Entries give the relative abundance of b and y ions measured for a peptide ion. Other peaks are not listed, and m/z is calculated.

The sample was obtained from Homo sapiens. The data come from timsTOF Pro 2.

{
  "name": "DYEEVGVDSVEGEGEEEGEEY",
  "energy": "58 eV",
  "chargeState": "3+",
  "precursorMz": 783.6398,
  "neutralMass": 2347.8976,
  "Mz": [182.081,279.098,311.124,408.140,440.166,537.183,626.230,636.251,693.273,755.273,792.341,907.368,941.337,994.400,1070.380],
  "height": [61,62,100,80,43,67,45,45,37,47,42,38,49,8,41],
  "label": ["y1","b2","y2","b3","y3","b4","y5","b5","b6","y6","b7","b8","y8","b9","y9"]
}

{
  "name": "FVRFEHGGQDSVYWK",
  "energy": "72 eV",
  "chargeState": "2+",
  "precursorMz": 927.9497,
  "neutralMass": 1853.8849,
  "Mz": [333.192,403.245,496.255,550.314,679.356,682.356,797.383,816.415,873.437,925.441,930.458,982.463,1058.517,1173.544,1176.543,1260.576,1359.644,1452.654,1522.707,1708.787],
  "height": [40,76,42,75,100,26,80,40,48,31,45,9,57,39,68,49,66,39,80,20],
  "label": ["y2","b3","y3","b4","b5","y5","y6","b6","b7","y7","b8","y8","b9","b10","y10","b11","b12","y12","b13","b14"]
}

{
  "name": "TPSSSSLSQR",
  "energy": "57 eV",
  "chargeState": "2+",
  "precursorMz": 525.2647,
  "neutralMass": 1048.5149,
  "Mz": [175.119,199.108,286.140,303.178,373.172,503.294,590.326,677.358,747.352,764.390,851.422,948.474],
  "height": [33,44,66,66,27,31,60,22,12,42,100,46],
  "label": ["y1","b2","b3","y2","b4","y4","y5","y6","b8","y7","y8","y9"]
}

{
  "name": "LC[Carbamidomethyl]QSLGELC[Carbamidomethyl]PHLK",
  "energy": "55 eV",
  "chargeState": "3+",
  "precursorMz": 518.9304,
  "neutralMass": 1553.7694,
  "Mz": [260.197,397.256,489.213,494.309,641.335,654.339,767.423,788.361,896.466,953.487,1066.571,1153.603],
  "height": [31,93,40,100,53,66,74,99,13,62,59,63],
  "label": ["y2","y3","b4","y4","y11 2+","y5","y6","b7","y7","y8","y9","y10"]
}

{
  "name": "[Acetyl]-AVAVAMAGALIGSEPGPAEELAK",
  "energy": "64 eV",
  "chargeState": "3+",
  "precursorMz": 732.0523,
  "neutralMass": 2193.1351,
  "Mz": [213.123,284.160,331.234,383.229,454.266,585.307,589.319,656.344,814.430,911.483,1127.558,1184.579],
  "height": [74,62,100,42,87,82,27,33,83,78,76,43],
  "label": ["b2","b3","y3","b4","b5","b6","y5","b7","y8","y9","y11","y12"]
}

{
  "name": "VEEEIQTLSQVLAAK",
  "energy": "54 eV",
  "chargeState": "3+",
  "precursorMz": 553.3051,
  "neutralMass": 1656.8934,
  "Mz": [218.150,229.118,289.187,315.203,358.161,402.271,487.203,501.340,600.288,629.398,716.430,728.346,829.394,829.514,930.562],
  "height": [38,35,25,13,53,32,100,71,27,11,38,4,19,5,4],
  "label": ["y2","b2","y3","y6 2+","b3","y4","b4","y5","b5","y6","y7","b6","b7","y8","y9"]
}

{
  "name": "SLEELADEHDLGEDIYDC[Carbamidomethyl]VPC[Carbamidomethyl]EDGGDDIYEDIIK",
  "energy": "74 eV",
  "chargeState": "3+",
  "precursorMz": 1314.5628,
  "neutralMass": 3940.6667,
  "Mz": [201.123,260.197,330.166,373.281,459.209,488.308,572.293,617.350,643.330,676.814,741.336,758.357,777.334,780.414,833.876,869.877,887.399,893.498,915.407,919.412,972.921,999.427,1008.525,1024.458,1052.936,1056.940,1102.470,1123.552,1138.472,1139.485,1150.997,1180.573,1237.595,1252.528,1252.569,1295.533,1309.591,1317.049,1345.560,1352.622,1438.633,1481.664,1553.660,1581.637,1592.666,1641.695,1666.744,1685.698,1738.748,1742.240,1785.204,1829.808,1837.816,1841.746,1898.288,1944.834,1997.847],
  "height": [25,47,46,47,91,36,35,21,54,35,17,32,38,22,37,100,23,45,26,35,32,20,23,44,41,26,44,5,36,23,38,23,22,6,25,33,29,22,12,18,14,27,19,24,21,20,31,25,45,25,43,29,7,25,10,17,23],
  "label": ["b2","y2","b3","y3","b4","y4","b5","y5","b6","y12 2+","y13 2+","b7","b14 2+","y6","b15 2+","y15 2+","b8","y7","b16 2+","y16 2+","b17 2+","y17 2+","y8","b9","b18 2+","y18 2+","b19 2+","y9","y19 2+","b10","b20 2+","y10","y11","y21 2+","b11","b22 2+","b12","y22 2+","y23 2+","y12","b13","y13","b14","b28 2+","y27 2+","y14","b15","y29 2+","y15","y30 2+","b31 2+","b16","y16","b32 2+","b33 2+","b17","y17"]
}

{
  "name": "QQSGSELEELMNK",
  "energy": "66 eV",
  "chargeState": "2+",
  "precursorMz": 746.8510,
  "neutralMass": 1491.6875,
  "Mz": [261.156,392.196,634.323,763.365,876.450,1005.492,1092.524,1149.546,1236.578,1346.589],
  "height": [75,100,55,50,73,11,71,49,24,55],
  "label": ["y2","y3","y5","y6","y7","y8","y9","y10","y11","b12"]
}

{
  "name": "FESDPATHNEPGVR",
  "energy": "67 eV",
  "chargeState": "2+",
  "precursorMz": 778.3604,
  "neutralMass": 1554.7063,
  "Mz": [175.119,274.187,277.118,331.209,364.150,428.262,479.177,557.304,576.230,647.267,671.347,748.315,808.406,885.374,909.454,980.491,999.417,1077.544,1128.459,1192.571,1279.603,1282.533,1381.602,1408.645],
  "height": [14,18,16,11,48,100,30,24,9,11,71,16,71,17,20,14,16,33,3,2,19,10,3,10],
  "label": ["y1","y2","b2","y3","b3","y4","b4","y5","b5","b6","y6","b7","y7","b8","y8","y9","b9","y10","b10","y11","y12","b12","b13","y13"]
}

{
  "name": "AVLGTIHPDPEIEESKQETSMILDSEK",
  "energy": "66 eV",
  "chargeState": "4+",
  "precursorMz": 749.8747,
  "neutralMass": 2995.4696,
  "Mz": [363.187,478.214,512.255,591.298,704.383,704.853,835.423,904.489,922.455,1023.503,1130.584,1152.545,1153.041,1221.571,1280.604,1408.699,1495.731,1866.900],
  "height": [68,97,19,45,92,99,49,36,80,27,25,64,68,100,73,56,17,31],
  "label": ["y3","y4","y9 2+","y5","y6","y12 2+","y7","b9","y8","y9","b11","y10","y20 2+","y21 2+","y11","y12","y13","y16"]
}

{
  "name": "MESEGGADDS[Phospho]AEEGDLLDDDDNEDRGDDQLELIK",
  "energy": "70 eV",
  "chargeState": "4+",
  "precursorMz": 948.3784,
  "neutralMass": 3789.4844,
  "Mz": [260.197,261.090,348.122,373.281,477.165,502.324,534.186,591.208,593.825,615.408,651.338,662.245,715.860,743.466,772.881,777.272,830.395,858.493,887.908,892.299,945.422,1002.935,1030.542,1059.297,1059.477,1116.019,1130.334,1173.533,1186.643,1202.043,1259.377,1266.565,1331.086,1388.420,1445.441,1544.755,1560.468,1588.549,1657.671,1659.782,1673.552,1786.636],
  "height": [30,72,71,19,53,50,27,20,20,23,23,18,22,31,58,23,30,19,23,51,49,100,30,12,79,25,24,25,21,33,23,38,18,3,7,17,23,12,11,16,14,14],
  "label": ["y2","b2","b3","y3","b4","y4","b5","b6","y10 2+","y5","y11 2+","b7","y12 2+","y6","y13 2+","b8","y14 2+","y7","y15 2+","b9","y16 2+","y17 2+","y9","b10","y18 2+","y19 2+","b11","y20 2+","y10","y21 2+","b12","y22 2+","y23 2+","b13","b14","y13","b15","b29 2+","y30 2+","y14","b16","b17"]
}

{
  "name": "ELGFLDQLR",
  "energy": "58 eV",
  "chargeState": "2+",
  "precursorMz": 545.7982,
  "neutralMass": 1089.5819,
  "Mz": [175.119,288.203,416.262,531.289,644.373,791.441,848.462],
  "height": [59,17,78,100,75,75,35],
  "label": ["y1","y2","y3","y4","y5","y6","y7"]
}

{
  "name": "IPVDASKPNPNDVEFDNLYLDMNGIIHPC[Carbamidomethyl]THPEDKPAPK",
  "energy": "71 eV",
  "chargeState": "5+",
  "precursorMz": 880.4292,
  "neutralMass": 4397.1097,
  "Mz": [244.166,310.213,315.203,540.350,567.301,583.309,640.309,688.835,711.404,738.870,784.420,813.906,869.918,926.939,955.981,983.481,1021.501,1079.014,1217.088,1376.663,1513.722,1844.364],
  "height": [96,75,23,44,78,99,74,57,63,100,57,88,73,69,28,74,67,63,65,70,47,51],
  "label": ["y2","b3","y3","y5","b11 2+","b6","y11 2+","y12 2+","b7","b14 2+","y7","y14 2+","b16 2+","b17 2+","y17 2+","b18 2+","y18 2+","y19 2+","y21 2+","y12","y13","y32 2+"]
}

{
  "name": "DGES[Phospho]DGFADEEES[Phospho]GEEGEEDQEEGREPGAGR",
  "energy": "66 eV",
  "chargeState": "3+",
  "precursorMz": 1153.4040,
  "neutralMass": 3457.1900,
  "Mz": [232.140,302.098,303.178,360.199,371.701,400.212,457.252,464.733,469.097,529.255,584.124,586.294,593.284,641.145,650.797,715.319,779.840,788.213,799.417,808.351,859.251,872.872,928.460,937.393,965.904,974.278,1049.403,1057.502,1103.320,1113.925,1178.446,1185.561,1232.363,1242.967,1300.481,1300.588,1335.999,1361.405,1409.533,1438.044,1495.558,1501.480,1578.517,1579.057,1585.425,1614.036,1615.694,1714.468,1744.737,1843.510,1900.532],
  "height": [26,20,30,27,30,37,100,47,24,28,25,35,81,30,32,49,52,44,42,69,18,36,13,45,24,22,32,20,21,19,18,7,4,25,9,16,31,16,20,28,14,15,18,12,14,30,20,7,13,16,4],
  "label": ["y2","b3","y3","y4","y7 2+","y8 2+","y5","y9 2+","b4","y10 2+","b5","y6","y11 2+","b6","y12 2+","y13 2+","y14 2+","b7","y8","y15 2+","b8","y16 2+","y9","y17 2+","y18 2+","b9","y19 2+","y10","b10","y20 2+","y21 2+","y11","b11","y22 2+","y23 2+","y12","y24 2+","b12","y25 2+","y26 2+","y27 2+","b26 2+","b28 2+","y28 2+","b14","b29 2+","y15","b15","y16","b16","b17"]
}